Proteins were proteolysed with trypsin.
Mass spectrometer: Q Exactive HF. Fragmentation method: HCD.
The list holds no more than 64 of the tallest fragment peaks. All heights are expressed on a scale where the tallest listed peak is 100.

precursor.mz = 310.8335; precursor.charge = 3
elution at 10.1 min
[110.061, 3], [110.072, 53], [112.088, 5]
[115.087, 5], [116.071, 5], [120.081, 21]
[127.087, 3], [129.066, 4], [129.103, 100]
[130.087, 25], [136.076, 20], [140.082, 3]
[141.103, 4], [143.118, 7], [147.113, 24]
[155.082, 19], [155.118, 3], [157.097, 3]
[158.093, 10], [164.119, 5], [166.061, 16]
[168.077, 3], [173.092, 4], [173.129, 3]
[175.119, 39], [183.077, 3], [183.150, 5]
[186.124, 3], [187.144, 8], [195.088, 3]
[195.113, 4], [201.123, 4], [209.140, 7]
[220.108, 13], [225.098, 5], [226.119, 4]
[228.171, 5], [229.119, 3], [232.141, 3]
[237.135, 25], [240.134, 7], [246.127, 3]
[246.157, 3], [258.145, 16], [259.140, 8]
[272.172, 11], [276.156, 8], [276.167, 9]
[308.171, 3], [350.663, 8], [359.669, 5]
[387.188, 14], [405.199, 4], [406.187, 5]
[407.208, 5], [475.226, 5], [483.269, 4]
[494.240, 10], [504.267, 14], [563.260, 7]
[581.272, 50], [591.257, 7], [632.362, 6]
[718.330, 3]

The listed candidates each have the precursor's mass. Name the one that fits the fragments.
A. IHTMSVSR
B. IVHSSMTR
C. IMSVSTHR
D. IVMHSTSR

Final answer: B, IVHSSMTR. Count of matched b and y ions: 1 for A, 7 for B, 1 for C and 3 for D.

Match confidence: 99%
What each peak is: 175.119 [y1+]; 276.167 [y2+]; 407.208 [y3+]; 494.240 [y4+]; 581.272 [y5+]; 718.330 [y6+]; 359.669 [y6++]; 158.093 [y1-NH3+]; 259.140 [y2-NH3+]; 563.260 [y5-H2O+]; 350.663 [y6-H2O++]; 110.072 [immonium H]; 112.088 [immonium R-NH3]